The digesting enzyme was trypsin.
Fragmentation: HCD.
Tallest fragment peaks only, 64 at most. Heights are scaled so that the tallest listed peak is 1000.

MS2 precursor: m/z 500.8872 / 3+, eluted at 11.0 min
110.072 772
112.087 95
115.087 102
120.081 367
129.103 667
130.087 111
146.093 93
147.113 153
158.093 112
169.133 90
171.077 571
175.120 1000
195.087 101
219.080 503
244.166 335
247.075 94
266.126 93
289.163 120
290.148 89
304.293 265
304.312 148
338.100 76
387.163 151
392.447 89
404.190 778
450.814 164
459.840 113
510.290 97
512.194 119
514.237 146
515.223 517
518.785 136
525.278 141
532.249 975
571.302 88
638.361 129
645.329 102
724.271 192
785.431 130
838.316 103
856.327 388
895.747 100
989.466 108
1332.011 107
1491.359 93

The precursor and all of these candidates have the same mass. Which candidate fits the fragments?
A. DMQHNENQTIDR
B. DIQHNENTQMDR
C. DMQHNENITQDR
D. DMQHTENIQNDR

DMQHTENIQNDR, option D.

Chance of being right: 0.99
Ion assignments: {"110.072": "imm(H)", "112.087": "imm(R-17)", "158.093": "y1-17", "175.120": "y1", "219.080": "a2", "247.075": "b2", "266.126": "QH internal", "290.148": "y2", "387.163": "y3-17", "404.190": "y3", "512.194": "b4", "514.237": "y4-18", "515.223": "y4-17", "532.249": "y4", "645.329": "y5", "724.271": "b6-18", "838.316": "b7-18", "856.327": "b7", "989.466": "y8"}